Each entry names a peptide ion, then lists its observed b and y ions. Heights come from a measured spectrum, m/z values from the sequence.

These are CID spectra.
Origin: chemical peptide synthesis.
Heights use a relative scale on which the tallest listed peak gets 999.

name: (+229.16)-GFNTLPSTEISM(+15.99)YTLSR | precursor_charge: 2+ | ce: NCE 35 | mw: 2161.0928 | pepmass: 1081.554
548.303;125 b3
649.351;500 b4
762.435;999 b5
1176.610;250 b9
1289.694;125 b10
1400.673;624 y12
$$$$

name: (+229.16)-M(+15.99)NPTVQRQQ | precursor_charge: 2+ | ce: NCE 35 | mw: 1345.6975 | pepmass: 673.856
275.135;41 y2
377.206;237 b1
380.209;21 y6++
428.735;72 y7++
431.236;124 y3
485.757;31 y8++
491.249;484 b2
536.792;731 b7++
559.295;330 y4
588.301;51 b3
600.821;999 b8++
658.363;258 y5
689.349;124 b4
759.411;72 y6
788.417;474 b5
856.464;896 y7
916.476;216 b6
970.506;618 y8
1072.577;62 b7
1200.636;31 b8
$$$$

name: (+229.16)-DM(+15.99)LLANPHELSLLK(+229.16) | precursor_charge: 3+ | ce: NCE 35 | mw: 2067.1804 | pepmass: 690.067
345.197;32 b1
376.276;491 y1
489.360;824 y2
534.834;63 y7++
569.300;365 b8++
583.361;174 y8++
602.444;380 y3
605.317;48 b3
633.821;999 b9++
640.382;16 y9++
675.901;32 y10++
718.401;79 b4
733.879;222 b11++
789.438;111 b5
790.421;254 b12++
802.560;460 y5
846.963;174 b13++
862.503;16 y13++
903.481;444 b6
931.603;285 y6
1068.661;32 y7
1165.714;16 y8
$$$$

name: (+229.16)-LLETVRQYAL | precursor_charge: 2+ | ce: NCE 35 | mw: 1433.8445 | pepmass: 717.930
343.254;307 b1
456.338;215 b2
471.303;307 b6++
490.264;46 y8++
494.261;31 y4
535.332;215 b7++
585.381;400 b3
616.864;584 b8++
650.362;138 y5
652.382;999 b9++
686.429;522 b4
749.430;108 y6
785.497;261 b5
850.478;400 y7
941.598;108 b6
979.521;292 y8
1069.657;15 b7
1092.605;476 y9
1232.720;15 b8
$$$$

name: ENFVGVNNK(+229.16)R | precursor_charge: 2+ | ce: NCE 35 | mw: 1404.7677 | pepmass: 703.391
244.093;70 b2
391.161;90 b3
430.269;60 y5++
458.780;140 y6++
490.230;70 b4
508.314;140 y7++
532.377;50 y2
547.251;80 b5
581.848;340 y8++
616.335;100 b9++
638.870;999 y9++
646.320;130 b6
760.362;210 b7
859.531;70 y5
874.405;20 b8
916.553;420 y6
1015.621;150 y7
1162.689;30 y8
1231.663;170 b9
$$$$

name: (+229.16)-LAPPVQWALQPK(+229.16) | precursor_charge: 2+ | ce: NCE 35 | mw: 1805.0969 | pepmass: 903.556
343.254;210 b1
376.276;90 y1
414.291;420 b2
473.328;769 y2
511.344;50 b3
601.387;70 y3
608.397;20 b4
648.387;10 y9++
696.914;999 y10++
707.465;90 b5
714.471;120 y4
732.432;50 y11++
785.508;120 y5
835.524;140 b6
971.588;160 y6
1021.603;80 b7
1092.640;120 b8
1099.646;90 y7
1198.715;20 y8
1205.724;170 b9
1295.767;70 y9
1333.783;450 b10
1392.820;629 y10
1463.857;130 y11
$$$$

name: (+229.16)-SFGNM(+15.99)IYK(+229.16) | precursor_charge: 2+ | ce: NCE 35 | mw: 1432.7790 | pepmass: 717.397
317.202;430 b1
376.276;809 y1
457.254;20 y5++
464.271;370 b2
521.292;240 b3
539.339;999 y2
559.299;70 y7++
635.335;490 b4
652.423;430 y3
782.370;250 b5
799.459;130 y4
895.455;400 b6
913.501;130 y5
970.523;320 y6
1058.518;360 b7
1117.591;320 y7
$$$$

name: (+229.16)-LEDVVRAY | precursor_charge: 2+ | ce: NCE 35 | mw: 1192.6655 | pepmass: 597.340
182.081;20 y1
253.118;20 y2
343.254;90 b1
409.219;40 y3
426.217;20 y7++
471.285;669 b6++
472.297;160 b2
506.803;180 b7++
508.288;40 y4
587.324;999 b3
607.356;879 y5
686.392;270 b4
722.383;150 y6
785.461;190 b5
851.426;160 y7
$$$$

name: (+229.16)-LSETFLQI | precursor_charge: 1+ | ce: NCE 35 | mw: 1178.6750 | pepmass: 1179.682
343.254;20 b1
430.286;30 b2
559.329;130 b3
660.377;170 b4
807.445;480 b5
837.435;20 y7
920.529;739 b6
1048.588;999 b7
$$$$